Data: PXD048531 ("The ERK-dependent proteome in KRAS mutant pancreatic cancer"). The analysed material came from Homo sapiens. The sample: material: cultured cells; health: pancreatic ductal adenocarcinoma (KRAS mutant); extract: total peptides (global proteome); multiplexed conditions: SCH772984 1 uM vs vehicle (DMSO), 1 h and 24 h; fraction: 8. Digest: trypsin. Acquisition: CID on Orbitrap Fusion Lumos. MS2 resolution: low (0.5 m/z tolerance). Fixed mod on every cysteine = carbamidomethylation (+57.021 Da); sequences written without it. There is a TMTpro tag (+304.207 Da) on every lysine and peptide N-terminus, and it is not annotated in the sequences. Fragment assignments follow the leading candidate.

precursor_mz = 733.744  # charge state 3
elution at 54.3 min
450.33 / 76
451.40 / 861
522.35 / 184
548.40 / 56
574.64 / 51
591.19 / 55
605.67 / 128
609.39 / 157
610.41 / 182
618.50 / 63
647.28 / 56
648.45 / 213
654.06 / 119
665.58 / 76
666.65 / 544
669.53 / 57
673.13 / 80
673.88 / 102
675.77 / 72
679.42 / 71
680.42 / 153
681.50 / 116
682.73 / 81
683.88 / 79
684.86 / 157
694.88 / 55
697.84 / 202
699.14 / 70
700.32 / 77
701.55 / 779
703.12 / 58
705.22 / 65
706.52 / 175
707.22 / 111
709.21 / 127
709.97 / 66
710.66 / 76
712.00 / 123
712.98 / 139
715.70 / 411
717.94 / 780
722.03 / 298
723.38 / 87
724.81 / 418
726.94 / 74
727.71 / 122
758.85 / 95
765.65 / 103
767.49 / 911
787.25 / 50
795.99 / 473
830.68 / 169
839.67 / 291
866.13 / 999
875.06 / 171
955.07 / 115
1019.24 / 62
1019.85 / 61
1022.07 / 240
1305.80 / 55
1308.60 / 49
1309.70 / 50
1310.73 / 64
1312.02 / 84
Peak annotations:
| m/z | ion |
|---|---|
| 451.40 | y1 |
| 522.35 | y2 |
| 609.39 | y3 |
| 666.65 | y4 |
| 765.65 | y5 |
| 679.42 | b4 |
| 610.41 | b9++ |
| 654.06 | b10++ |
| 717.94 | b12++ |
| 767.49 | b13++ |
| 795.99 | b14++ |
| 839.67 | b15++ |
| 875.06 | b16++ |
| 648.45 | y4-H2O |
| 830.68 | b15-H2O++ |
| 866.13 | b16-H2O++ |
Sequence: STSVNLNQASGAVGSAK - 90%
Formula: C80[13C]14H161N23[15N]4O32
Calculated mass: 2198.2152 Da
Bond coverage: 8 of 16
Taxon: Homo sapiens
Observed mass: 2198.210 Da
Order not shown by the fragments: S1-V4, N5-A9, G11-A12